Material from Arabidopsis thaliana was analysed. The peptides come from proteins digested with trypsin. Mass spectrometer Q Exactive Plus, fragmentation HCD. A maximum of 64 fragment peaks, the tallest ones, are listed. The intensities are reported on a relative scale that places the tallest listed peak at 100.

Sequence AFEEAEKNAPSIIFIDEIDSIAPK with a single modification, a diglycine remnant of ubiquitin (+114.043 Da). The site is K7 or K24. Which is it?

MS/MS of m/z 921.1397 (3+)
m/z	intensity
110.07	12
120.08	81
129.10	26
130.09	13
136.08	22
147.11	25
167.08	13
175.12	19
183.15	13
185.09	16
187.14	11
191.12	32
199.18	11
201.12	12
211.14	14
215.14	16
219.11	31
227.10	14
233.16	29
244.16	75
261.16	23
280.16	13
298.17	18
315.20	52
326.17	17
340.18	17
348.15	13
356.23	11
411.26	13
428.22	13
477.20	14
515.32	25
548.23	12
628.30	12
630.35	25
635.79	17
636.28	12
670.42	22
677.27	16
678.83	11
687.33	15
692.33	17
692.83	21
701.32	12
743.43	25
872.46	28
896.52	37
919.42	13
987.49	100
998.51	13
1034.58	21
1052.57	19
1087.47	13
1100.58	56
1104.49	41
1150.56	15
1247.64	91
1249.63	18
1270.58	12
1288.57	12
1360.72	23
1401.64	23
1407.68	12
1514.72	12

The position is K7, as in AFEEAEK(+114.04)NAPSIIFIDEIDSIAPK. For y2 at 244.16, y9 at 987.49 and y11 at 1247.64, K7 gives a match and placement on K24 gives none.

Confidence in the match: very strong
Marked peaks: 147.11 -> y1 +K; 244.16 -> y2 +P; 315.20 -> y3 +A; 515.32 -> y5 +SI; 630.35 -> y6 +D; 743.43 -> y7 +I; 872.46 -> y8 +E; 987.49 -> y9 +D; 1100.58 -> y10 +I; 1247.64 -> y11 +F; 1360.72 -> y12 +I; 219.11 -> b2 +AF; 348.15 -> b3 +E; 477.20 -> b4 +E; 548.23 -> b5 +A; 677.27 -> b6 +E; 919.42 -> b7 +K(+114.04); 1104.49 -> b9 +NA; 1288.57 -> b11 +PS; 1401.64 -> b12 +I; 701.32 -> b12++; 1514.72 -> b13 +I; 129.10 -> y1-H2O; 130.09 -> y1-NH3; 298.17 -> y3-NH3; 411.26 -> y4-NH3; 428.22 -> y8-NH3++; 1087.47 -> b9-NH3; 1270.58 -> b11-H2O; 635.79 -> b11-H2O++; 636.28 -> b11-NH3++; 692.33 -> b12-H2O++; 692.83 -> b12-NH3++; 191.12 -> a2; 167.08 -> int PS-H2O; 185.09 -> int PS; 201.12 -> int SI; 233.16 -> int IF-CO; 261.16 -> int IF; 120.08 -> Imm-F